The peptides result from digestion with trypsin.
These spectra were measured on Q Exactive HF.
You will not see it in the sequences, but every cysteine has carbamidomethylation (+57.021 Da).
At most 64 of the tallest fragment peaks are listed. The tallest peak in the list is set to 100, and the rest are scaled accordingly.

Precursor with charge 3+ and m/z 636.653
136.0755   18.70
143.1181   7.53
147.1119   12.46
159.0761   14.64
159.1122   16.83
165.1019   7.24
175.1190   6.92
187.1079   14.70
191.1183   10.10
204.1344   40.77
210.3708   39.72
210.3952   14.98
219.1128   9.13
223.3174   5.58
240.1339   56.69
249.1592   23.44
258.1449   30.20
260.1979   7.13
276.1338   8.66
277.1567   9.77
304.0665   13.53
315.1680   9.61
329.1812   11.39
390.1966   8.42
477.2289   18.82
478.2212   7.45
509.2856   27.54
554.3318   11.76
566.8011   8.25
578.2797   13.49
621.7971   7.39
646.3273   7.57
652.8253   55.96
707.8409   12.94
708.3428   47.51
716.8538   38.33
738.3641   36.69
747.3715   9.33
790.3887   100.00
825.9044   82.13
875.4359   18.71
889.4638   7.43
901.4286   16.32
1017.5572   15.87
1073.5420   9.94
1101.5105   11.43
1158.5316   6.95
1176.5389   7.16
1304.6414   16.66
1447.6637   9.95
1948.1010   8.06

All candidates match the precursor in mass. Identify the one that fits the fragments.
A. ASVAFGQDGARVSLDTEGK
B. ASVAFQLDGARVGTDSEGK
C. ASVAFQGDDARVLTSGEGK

(C)
In terms of matched b and y ions, the counts are 10 for A, 11 for B and 17 for C.

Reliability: 99%
Annotated peaks: y_1 (147.1119), b_2 (159.0761), y_2-NH3 (187.1079), AF-CO internal (191.1183), y_2 (204.1344), AF internal (219.1128), b_3-H2O (240.1339), b_3 (258.1449), FQ internal (276.1338), y_3-H2O (315.1680), b_4 (329.1812), y_4 (390.1966), y_5 (477.2289), y_10++ (509.2856), y_11++ (566.8011), y_6 (578.2797), y_13++ (652.8253), b_14-NH3++ (707.8409), y_14-NH3++ (708.3428), y_14++ (716.8538), y_15++ (790.3887), y_16++ (825.9044), y_17++ (875.4359), y_10 (1017.5572), y_13 (1304.6414)